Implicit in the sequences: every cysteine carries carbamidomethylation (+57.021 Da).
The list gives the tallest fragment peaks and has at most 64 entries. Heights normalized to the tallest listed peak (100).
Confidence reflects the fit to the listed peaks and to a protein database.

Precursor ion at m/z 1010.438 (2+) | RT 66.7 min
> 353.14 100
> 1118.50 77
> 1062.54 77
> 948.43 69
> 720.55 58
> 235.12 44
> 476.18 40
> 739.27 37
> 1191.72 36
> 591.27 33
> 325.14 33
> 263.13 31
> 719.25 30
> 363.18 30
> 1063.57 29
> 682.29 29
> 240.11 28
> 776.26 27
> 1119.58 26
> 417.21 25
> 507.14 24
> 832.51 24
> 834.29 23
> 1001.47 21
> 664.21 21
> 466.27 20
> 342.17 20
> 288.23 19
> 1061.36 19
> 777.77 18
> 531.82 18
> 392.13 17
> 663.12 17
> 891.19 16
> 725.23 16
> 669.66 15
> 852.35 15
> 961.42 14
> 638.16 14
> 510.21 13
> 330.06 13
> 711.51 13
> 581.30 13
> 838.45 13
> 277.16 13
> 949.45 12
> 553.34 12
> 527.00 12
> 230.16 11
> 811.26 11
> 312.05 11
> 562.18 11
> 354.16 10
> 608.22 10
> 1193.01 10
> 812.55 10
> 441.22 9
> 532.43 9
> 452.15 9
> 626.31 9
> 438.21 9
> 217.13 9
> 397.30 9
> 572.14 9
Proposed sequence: DFEDMTYGLGDLMDELR (prob. 0.99)
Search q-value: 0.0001
Source protein: tRNA-2-methylthio-N(6)-dimethylallyladenosine synthase (miaB, O31778)
Position in protein: 273-289
Taxon: Bacillus subtilis
Residues the ladder does not order: D1-F2, G10-D11, L12-D14, L16-R17
Peak assignments: 235.12: a2; 263.13: b2; 288.23: y2; 392.13: b3; 417.21: y3; 507.14: b4; 638.16: b5; 739.27: b6; 776.26: y6; 948.43: y8; 949.45: y8 M+1; 1001.47: precursor-18^2; 1061.36: y9; 1118.50: y10; 1119.58: y10 M+1

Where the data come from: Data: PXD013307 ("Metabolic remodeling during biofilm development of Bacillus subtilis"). Taxonomy: Bacillus subtilis subsp. subtilis NCIB 3610 = ATCC 6051 = DSM 10. The sample: strain: NCIB 3610; material: pellicle biofilm cells; time: 32 h. The sample was digested using trypsin. The technique used to fragment the peptides was HCD. Fragment m/z values are accurate only to about 0.5.